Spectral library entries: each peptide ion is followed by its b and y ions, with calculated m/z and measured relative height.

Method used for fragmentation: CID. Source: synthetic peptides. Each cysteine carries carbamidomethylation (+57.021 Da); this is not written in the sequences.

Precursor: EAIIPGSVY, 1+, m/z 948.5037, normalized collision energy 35
427.2551(1%) [b_4]
522.2559(100%) [y_5]
635.3399(13%) [y_6]
668.3614(4%) [b_7]
767.4298(32%) [b_8]

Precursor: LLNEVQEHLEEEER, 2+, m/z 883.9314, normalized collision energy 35
304.1616(15%) [y_2]
341.2183(4%) [b_3]
433.2041(14%) [y_3]
470.2609(10%) [b_4]
471.2198(3%) [y_7++]
535.7411(1%) [y_8++]
562.2467(24%) [y_4]
569.3293(7%) [b_5]
599.7704(2%) [y_9++]
649.3046(15%) [y_10++]
691.2893(39%) [y_5]
697.3879(5%) [b_6]
713.8259(9%) [y_11++]
770.8474(74%) [y_12++]
804.3734(50%) [y_6]
826.4305(7%) [b_7]
827.3893(23%) [y_13++]
941.4323(85%) [y_7]
963.4894(25%) [b_8]
1070.4749(69%) [y_8]
1076.5735(28%) [b_9]
1198.5334(100%) [y_9]
1205.6161(24%) [b_10]
1297.6019(37%) [y_10]
1334.6587(16%) [b_11]
1426.6445(8%) [y_11]
1463.7013(19%) [b_12]
1540.6874(9%) [y_12]
1592.7439(8%) [b_13]

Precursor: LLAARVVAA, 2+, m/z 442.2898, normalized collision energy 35
161.0921(17%) [y_2]
227.1754(35%) [b_2]
260.1605(2%) [y_3]
298.2125(5%) [b_3]
329.2057(2%) [y_7++]
359.2289(1%) [y_4]
362.2474(12%) [b_7++]
369.2496(2%) [b_4]
385.7478(2%) [y_8++]
397.7660(51%) [b_8++]
515.3300(4%) [y_5]
525.3508(2%) [b_5]
586.3671(10%) [y_6]
624.4191(6%) [b_6]
657.4042(100%) [y_7]
723.4875(55%) [b_7]
770.4883(2%) [y_8]
794.5247(5%) [b_8]

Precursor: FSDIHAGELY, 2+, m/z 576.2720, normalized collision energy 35
182.0812(32%) [y_1]
235.1077(4%) [b_2]
295.1652(14%) [y_2]
300.6425(2%) [b_5++]
345.1663(14%) [y_6++]
350.1347(5%) [b_3]
429.1931(2%) [b_8++]
463.2187(7%) [b_4]
481.2293(2%) [y_4]
485.7351(41%) [b_9++]
502.7378(2%) [y_9++]
552.2664(6%) [y_5]
600.2776(7%) [b_5]
671.3148(4%) [b_6]
689.3253(11%) [y_6]
728.3362(3%) [b_7]
802.4094(3%) [y_7]
857.3788(32%) [b_8]
917.4363(19%) [y_8]
970.4629(100%) [b_9]
1004.4683(5%) [y_9]

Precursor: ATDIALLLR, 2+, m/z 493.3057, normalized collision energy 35
173.0921(8%) [b_2]
175.1190(11%) [y_1]
288.1190(56%) [b_3]
401.2871(70%) [y_3]
407.2633(3%) [y_7++]
457.7871(5%) [y_8++]
472.2402(36%) [b_5]
514.3712(46%) [y_4]
585.3243(100%) [b_6]
698.4083(45%) [b_7]
811.4924(14%) [b_8]
813.5193(39%) [y_7]

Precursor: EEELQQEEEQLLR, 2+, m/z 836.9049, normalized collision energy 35
259.0925(2%) [b_2]
288.2030(15%) [y_2]
388.1351(9%) [b_3]
401.2871(24%) [y_3]
458.7404(1%) [y_7++]
501.2191(4%) [b_4]
529.3456(32%) [y_4]
586.7990(5%) [y_9++]
629.2777(15%) [b_5]
643.3409(17%) [y_10++]
658.3882(34%) [y_5]
707.8622(14%) [y_11++]
757.3363(17%) [b_6]
772.3835(12%) [y_12++]
787.4308(50%) [y_6]
886.3788(12%) [b_7]
916.4734(60%) [y_7]
1015.4214(12%) [b_8]
1044.5320(100%) [y_8]
1144.4641(16%) [b_9]
1172.5906(57%) [y_9]
1272.5226(17%) [b_10]
1285.6747(17%) [y_10]
1385.6067(23%) [b_11]
1414.7173(4%) [y_11]
1498.6908(32%) [b_12]

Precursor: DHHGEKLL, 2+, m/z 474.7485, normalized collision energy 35
245.1860(12%) [y_2]
253.0931(61%) [b_2]
348.7056(10%) [y_6++]
352.6592(12%) [b_6++]
373.2809(9%) [y_3]
390.1520(12%) [b_3]
409.2012(80%) [b_7++]
417.2350(100%) [y_7++]
447.1735(2%) [b_4]
502.3235(2%) [y_4]
559.3450(23%) [y_5]
576.2161(6%) [b_5]
696.4039(57%) [y_6]
704.3110(19%) [b_6]
817.3951(11%) [b_7]

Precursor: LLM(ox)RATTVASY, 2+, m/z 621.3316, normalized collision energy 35
182.0812(8%) [y_1]
227.1754(2%) [b_2]
269.1132(31%) [y_2]
340.1503(28%) [y_3]
351.7020(2%) [b_6++]
374.2108(3%) [b_3]
402.2258(2%) [b_7++]
439.2187(11%) [y_4]
451.7600(10%) [b_8++]
487.2786(21%) [b_9++]
508.2475(19%) [y_9++]
530.3119(5%) [b_4]
530.7946(78%) [b_10++]
540.2664(23%) [y_5]
564.7896(8%) [y_10++]
601.3490(12%) [b_5]
641.3141(4%) [y_6]
702.3967(20%) [b_6]
712.3512(2%) [y_7]
803.4444(20%) [b_7]
868.4523(3%) [y_8]
902.5128(100%) [b_8]
973.5499(76%) [b_9]
1015.4877(12%) [y_9]
1060.5819(7%) [b_10]

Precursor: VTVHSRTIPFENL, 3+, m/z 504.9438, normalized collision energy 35
246.1448(4%) [y_2]
447.7614(13%) [b_8++]
495.2744(5%) [y_8++]
496.2878(4%) [b_9++]
569.8220(7%) [b_10++]
619.3086(3%) [y_5]
634.3433(18%) [b_11++]
656.8541(2%) [y_11++]
691.3647(100%) [b_12++]
894.5156(2%) [b_8]

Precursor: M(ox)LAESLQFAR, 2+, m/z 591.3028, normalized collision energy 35
175.1190(2%) [y_1]
246.1561(9%) [y_2]
261.1267(41%) [b_2]
332.1638(41%) [b_3]
393.2245(28%) [y_3]
425.7245(5%) [y_7++]
461.2065(30%) [b_4]
517.7851(16%) [y_9++]
521.2831(37%) [y_4]
548.2385(17%) [b_5]
634.3671(21%) [y_5]
661.3225(11%) [b_6]
721.3992(58%) [y_6]
789.3811(15%) [b_7]
850.4418(99%) [y_7]
921.4789(100%) [y_8]
936.4495(8%) [b_8]
1007.4866(9%) [b_9]
1034.5629(5%) [y_9]

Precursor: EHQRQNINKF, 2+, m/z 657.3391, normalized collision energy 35
267.1088(26%) [b_2]
294.1812(9%) [y_2]
397.1886(8%) [b_6++]
408.2242(35%) [y_3]
453.7307(11%) [b_7++]
510.7521(66%) [b_8++]
521.3082(3%) [y_4]
524.2883(14%) [y_8++]
551.2685(9%) [b_4]
574.7996(100%) [b_9++]
592.8178(35%) [y_9++]
635.3511(23%) [y_5]
679.3270(3%) [b_5]
793.3700(14%) [b_6]
906.4540(52%) [b_7]
919.5108(9%) [y_7]
1020.4969(54%) [b_8]
1047.5695(26%) [y_8]